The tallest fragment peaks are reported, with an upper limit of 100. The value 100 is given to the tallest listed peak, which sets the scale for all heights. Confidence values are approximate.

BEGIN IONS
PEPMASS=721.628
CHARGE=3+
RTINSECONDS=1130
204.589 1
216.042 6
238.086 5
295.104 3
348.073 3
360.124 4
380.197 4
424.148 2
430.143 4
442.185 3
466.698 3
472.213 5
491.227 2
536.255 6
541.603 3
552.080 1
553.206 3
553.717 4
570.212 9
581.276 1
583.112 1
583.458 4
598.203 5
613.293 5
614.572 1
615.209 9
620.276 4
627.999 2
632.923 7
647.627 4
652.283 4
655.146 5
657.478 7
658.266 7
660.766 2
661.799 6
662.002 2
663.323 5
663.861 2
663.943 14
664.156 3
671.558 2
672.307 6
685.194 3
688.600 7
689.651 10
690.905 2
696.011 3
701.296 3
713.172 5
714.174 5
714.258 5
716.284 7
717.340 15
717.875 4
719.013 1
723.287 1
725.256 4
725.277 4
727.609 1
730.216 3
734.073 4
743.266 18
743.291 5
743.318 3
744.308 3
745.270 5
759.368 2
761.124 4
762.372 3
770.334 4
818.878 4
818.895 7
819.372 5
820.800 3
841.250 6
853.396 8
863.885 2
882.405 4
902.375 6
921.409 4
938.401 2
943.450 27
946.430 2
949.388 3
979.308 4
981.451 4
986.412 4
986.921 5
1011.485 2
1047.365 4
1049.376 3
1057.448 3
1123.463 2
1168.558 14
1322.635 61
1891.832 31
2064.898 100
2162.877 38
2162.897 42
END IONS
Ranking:
1. [+42.0106]-MEGS[+79.9663]GEQPGPQPQHPGDHR | near certain
Explained intensity: 41%; Source protein: tRNA (adenine(58)-N(1))-methyltransferase non-catalytic subunit TRM6 (TRMT6, Q9UJA5)
Explained peaks: 1322.635 is y12+, 2162.877 is parent+, 1891.832 is y18-H3PO4+, 943.450 is y8+, 743.266 is b7-H3PO4+, 717.340 is y13-NH3++, 663.943 is y18+++, 1168.558 is y10+, 615.209 is b6-H3PO4+, 853.396 is y16-H3PO4++, 902.375 is y16++, 841.250 is b7+, 536.255 is y9++, 986.921 is y18-H2O++ isotope, 713.172 is b6+, 819.372 is y15++ isotope, 613.293 is y11++, 818.878 is y15++, 360.124 is b3+, 986.412 is y18-H2O++, 946.430 is y18-H3PO4++, 581.276 is y5+

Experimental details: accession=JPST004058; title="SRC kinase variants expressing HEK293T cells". Source species: Homo sapiens. Conditions of this sample: strain: HEK293T; material: cell lysate; extract: TiO2 phosphopeptide enrichment. The protein sample was treated with trypsin for digestion.